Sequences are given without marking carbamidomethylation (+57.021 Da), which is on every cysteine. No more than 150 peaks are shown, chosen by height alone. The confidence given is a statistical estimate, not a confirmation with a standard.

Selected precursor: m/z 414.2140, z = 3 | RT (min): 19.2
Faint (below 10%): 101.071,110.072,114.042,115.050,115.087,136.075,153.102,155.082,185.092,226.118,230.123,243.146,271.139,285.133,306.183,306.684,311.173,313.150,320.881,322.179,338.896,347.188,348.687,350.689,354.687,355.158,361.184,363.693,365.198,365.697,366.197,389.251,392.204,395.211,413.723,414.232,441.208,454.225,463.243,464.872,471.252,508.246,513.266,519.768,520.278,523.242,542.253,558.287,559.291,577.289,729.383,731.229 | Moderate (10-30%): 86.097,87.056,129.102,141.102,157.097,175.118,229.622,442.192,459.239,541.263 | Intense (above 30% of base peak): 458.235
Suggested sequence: SPQEVK(gg)PGER [99%]
Theoretical neutral mass: 1239.6208 Da
Precursor mass error: -0.5 ppm
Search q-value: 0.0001
From protein: Disintegrin and metalloproteinase domain-containing protein 17 (Adam17, Q9Z0F8)
Protein positions: 287-296
Observed mass: 1239.620 Da
Residues whose order the peaks leave open: S1-P2, G8-E9
Interpreted peaks:
  101.071 Q immonium
  155.082 PG internal
  157.097 a2
  175.118 y1
  185.092 b2
  226.118 PQ internal
  229.622 y4(2+)
  230.123 y4(2+) iso1
  313.150 b3
  350.689 y5(2+)
  361.184 y3
  392.204 b6(2+)
  441.208 y4-17
  442.192 b4
  458.235 y4
  459.239 y4 iso1
  471.252 EVK(gg) internal
  513.266 a5
  519.768 y8-18(2+)
  541.263 b5

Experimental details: The sample was sourced from Mus musculus. Conditions of this sample: material: macrophages; treatment: vehicle (PBS); extract: K-ε-GG ubiquitin remnant peptide enrichment. Digest: trypsin. The instrument was Q Exactive, and the fragmentation method was HCD.